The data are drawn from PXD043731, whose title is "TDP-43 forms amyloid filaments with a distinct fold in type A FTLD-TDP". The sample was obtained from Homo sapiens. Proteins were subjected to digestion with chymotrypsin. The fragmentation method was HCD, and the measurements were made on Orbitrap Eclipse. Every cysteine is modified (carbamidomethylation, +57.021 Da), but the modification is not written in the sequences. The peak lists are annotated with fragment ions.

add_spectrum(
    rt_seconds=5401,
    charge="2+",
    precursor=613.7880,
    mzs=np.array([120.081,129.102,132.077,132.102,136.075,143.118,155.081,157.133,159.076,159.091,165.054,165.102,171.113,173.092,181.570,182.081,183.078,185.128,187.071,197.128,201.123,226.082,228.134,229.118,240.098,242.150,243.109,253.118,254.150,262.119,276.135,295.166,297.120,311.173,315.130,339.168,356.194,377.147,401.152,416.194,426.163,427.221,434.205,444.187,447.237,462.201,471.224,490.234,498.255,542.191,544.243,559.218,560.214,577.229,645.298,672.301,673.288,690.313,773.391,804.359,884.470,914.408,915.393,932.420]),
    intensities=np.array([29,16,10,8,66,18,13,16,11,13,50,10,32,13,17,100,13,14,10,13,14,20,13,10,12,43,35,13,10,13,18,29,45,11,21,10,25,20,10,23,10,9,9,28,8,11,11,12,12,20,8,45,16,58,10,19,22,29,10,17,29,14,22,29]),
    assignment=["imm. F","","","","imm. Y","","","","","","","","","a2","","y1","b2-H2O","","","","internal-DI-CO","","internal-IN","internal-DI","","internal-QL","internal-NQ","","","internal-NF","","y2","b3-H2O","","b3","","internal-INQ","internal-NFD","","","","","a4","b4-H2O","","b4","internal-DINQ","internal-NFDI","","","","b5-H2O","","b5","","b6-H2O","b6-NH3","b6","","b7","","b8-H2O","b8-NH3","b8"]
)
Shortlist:
1. EANFDINQLY (secure, 99%)
Formula: C55H79N13O19 | Calculated monoisotopic mass: 1225.5615 Da | Precursor error: -0.1 ppm | Intensity explained: 61% | Bond coverage: 7 of 9 | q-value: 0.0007 | Precursor neutral mass: 1225.561 Da | Specificity: one end was not made by the enzyme | Residues whose order the peaks leave open: E1-N3